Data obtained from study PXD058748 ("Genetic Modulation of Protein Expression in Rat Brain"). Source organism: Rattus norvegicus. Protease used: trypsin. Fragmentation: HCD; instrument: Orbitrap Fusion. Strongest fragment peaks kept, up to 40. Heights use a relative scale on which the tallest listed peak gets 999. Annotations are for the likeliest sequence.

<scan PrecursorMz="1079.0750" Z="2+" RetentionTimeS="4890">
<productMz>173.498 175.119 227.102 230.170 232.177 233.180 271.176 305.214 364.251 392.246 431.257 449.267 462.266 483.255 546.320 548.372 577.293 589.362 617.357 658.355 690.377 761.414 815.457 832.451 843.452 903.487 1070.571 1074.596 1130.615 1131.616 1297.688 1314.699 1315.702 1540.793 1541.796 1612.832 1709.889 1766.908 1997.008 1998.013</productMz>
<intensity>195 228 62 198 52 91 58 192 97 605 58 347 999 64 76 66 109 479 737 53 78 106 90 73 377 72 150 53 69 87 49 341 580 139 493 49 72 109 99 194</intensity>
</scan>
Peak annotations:
- y1 +R, 175.119
- y4 +SSL, 462.266
- y5 +D, 577.293
- y6 +L, 690.377
- y7 +A, 761.414
- y8 +A, 832.451
- y9 +A, 903.487
- y12 +GGL, 1130.615
- y14 +PS, 1314.699
- y16 +PE, 1540.793
- b1 +[+304.2071]-S, 392.246
- b2 +G, 449.267
- b3 +P, 546.320
- b4 +A, 617.357
- b6 +PE, 843.452
- y2-17, 271.176
- b2-18, 431.257
- a1, 364.251
- a4, 589.362
- a6, 815.457
- precursor-17(2+), 1070.571
- PE internal, 227.102
- PSGGLA internal, 483.255
- intact tag, 305.214
- y12 M+1, 1131.616
Best match: [+304.2071]-SGPAPEPSGGLAAALDSSLR
Confidence: 99%
Modifications: a TMTpro tag on the N-terminus; Elemental formula: C86[13C]7H154N24[15N]2O32; Theoretical neutral mass: 2156.1398 Da; Error: -2.0 ppm; Bond coverage: 13 of 19; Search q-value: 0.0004; Residues the ladder does not order: P5-E6, P7-S8, G9-L11, S17-L19